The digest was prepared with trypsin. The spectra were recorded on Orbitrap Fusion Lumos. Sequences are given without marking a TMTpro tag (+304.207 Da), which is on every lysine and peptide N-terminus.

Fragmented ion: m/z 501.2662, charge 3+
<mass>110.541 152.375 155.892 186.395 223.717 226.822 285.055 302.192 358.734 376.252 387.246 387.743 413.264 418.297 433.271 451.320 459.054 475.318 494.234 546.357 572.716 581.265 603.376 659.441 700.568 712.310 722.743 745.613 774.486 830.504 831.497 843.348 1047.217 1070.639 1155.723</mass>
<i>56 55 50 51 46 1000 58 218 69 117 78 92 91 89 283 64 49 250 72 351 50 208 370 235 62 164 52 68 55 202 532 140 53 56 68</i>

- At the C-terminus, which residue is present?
  R = arginine.

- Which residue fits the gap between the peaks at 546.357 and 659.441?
  It works out to 113.084, which fits leucine or isoleucine (L/I) (residue mass 113.084).

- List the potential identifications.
  QLLMMSGFDR
Assignment confidence: 0.99

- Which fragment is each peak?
  433.271: b1 | 494.234: y4 | 546.357: b2 | 581.265: y5 | 659.441: b3 | 712.310: y6 | 843.348: y7